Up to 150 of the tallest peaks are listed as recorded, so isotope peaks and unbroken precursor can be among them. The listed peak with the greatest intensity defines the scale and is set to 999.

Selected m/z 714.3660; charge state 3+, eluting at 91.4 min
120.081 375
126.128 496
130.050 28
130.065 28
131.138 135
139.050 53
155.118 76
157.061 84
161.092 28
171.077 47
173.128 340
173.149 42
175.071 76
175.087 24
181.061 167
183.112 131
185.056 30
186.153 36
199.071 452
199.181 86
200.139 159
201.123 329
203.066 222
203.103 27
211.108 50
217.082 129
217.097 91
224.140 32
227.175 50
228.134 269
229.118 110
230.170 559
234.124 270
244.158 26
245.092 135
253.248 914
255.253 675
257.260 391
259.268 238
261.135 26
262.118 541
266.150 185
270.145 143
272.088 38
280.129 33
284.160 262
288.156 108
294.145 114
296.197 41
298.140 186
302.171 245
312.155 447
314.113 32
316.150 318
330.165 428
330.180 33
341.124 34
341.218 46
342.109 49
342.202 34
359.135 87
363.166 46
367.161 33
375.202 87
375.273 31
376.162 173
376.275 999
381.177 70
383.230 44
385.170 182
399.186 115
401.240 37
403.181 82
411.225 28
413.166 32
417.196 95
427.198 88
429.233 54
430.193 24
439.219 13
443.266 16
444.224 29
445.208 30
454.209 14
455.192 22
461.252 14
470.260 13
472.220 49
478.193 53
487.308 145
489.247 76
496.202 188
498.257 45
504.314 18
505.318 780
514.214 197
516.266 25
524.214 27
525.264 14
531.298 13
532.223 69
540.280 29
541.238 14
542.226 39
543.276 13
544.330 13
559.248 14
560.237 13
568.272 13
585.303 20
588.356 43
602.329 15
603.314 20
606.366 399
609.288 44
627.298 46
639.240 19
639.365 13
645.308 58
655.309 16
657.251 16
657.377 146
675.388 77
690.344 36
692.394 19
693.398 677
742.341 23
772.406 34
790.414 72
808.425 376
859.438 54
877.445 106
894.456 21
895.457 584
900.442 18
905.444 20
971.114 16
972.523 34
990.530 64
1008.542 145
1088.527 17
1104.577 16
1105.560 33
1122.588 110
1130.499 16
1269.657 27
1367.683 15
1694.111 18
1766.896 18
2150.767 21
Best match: [Acetyl]-SSLSDLINFNLSDSTEK[TMT6plex]
Probability correct: 99%
Calculated mass: 2140.0738 Da
Bonds covered: 14 of 16
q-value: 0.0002
Measured neutral mass: 2140.076 Da
What each peak is: 376.275: y1; 505.318: y2; 606.366: y3; 693.398: y4; 808.425: y5; 895.457: y6; 1008.542: y7; 1122.588: y8; 1269.657: y9; 217.082: b2; 330.165: b3; 417.196: b4; 532.223: b5; 645.308: b6; 487.308: y2-18; 244.158: y2-18^2+; 588.356: y3-18; 675.388: y4-18; 790.414: y5-18; 877.445: y6-18; 990.530: y7-18; 1104.577: y8-18; 1105.560: y8-17; 199.071: b2-18; 312.155: b3-18; 399.186: b4-18; 514.214: b5-18; 627.298: b6-18; 302.171: a3; 173.128: internal-SL-28; 175.071: internal-SD-28; 183.112: internal-SL-18; 185.056: internal-SD-18; 199.181: internal-LI-28; 200.139: internal-IN-28; 201.123: internal-SL; 203.066: internal-SD; 227.175: internal-LI; 228.134: internal-IN; 229.118: internal-DL; 234.124: internal-NF-28; 262.118: internal-NF; 270.145: internal-SLS-18; 288.156: internal-SLS; 298.140: internal-LSD-18; 316.150: internal-LSD; 341.218: internal-LIN; 342.202: internal-DLI; 375.202: internal-INF; 376.162: internal-NFN; 403.181: internal-SLSD; 429.233: internal-LSDL; 430.193: internal-NLSD; 489.247: internal-INFN; 120.081: immonium F; 230.170: tag ion; 126.128: reporter; 131.138: reporter

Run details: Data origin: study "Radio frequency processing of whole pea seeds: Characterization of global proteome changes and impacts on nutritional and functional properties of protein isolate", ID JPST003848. Biological source: Lathyrus oleraceus subsp. oleraceus. The sample: material: seed protein isolate. Protein digestion was performed with trypsin. Note that the instrument was Q Exactive.